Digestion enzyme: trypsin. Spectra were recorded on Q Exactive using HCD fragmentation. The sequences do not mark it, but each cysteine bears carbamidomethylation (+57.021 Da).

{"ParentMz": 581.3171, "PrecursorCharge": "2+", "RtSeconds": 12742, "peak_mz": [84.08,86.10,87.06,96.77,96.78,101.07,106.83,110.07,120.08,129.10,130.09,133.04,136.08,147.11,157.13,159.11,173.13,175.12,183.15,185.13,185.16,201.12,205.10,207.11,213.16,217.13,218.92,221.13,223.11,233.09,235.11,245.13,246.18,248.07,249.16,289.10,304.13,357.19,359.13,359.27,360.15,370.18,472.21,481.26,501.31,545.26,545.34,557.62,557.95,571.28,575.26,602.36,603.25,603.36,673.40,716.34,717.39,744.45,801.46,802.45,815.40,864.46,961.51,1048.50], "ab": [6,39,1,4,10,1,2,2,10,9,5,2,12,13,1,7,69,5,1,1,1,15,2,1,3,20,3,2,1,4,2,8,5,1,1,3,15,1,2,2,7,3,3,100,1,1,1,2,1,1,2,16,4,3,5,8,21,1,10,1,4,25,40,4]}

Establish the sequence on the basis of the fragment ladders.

The uncharged mass of the precursor at m/z 581.3171 (2+) is 1160.620 Da.

The y series goes from the C-terminus, and its starting value is water plus a proton (19.018):
y1 147.11: +128.09 = K
y2 246.18: +99.07 = V
y3 359.27: +113.09 = L/I
y4 545.34: +186.07 = W
y5 602.36: +57.02 = G
y6 717.39: +115.03 = D
y7 864.46: +147.07 = F
y8 961.51: +97.05 = P
Subtracting the last y ion from MH+: 200.12 = a gap (could be L/I + S, or T + V, in either order)

Combined: <200.12>PFDGWLVK. These steps give only the mass of each gap. L = Leu or Ile.

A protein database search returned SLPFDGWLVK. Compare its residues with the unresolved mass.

The gap of 200.12 is SL, calculated 200.116.
Peptide mass: 1160.623 Da (calculated).

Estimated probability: 0.99
What each peak is:
147.11  y_1
246.18  y_2
359.27  y_3
545.34  y_4
602.36  y_5
717.39  y_6
864.46  y_7
961.51  y_8
481.26  y_8^2
201.12  b_2
129.10  y_1-H2O
130.09  y_1-NH3
173.13  a_2
185.16  int. LV-CO
213.16  int. LV
217.13  int. PF-CO
245.13  int. PF
357.19  int. GWL
359.13  int. DGW
360.15  int. PFD
472.21  int. DGWL
603.25  int. PFDGW
716.34  int. PFDGWL
84.08  immonium K-NH3
86.10  immonium L/I
120.08  immonium F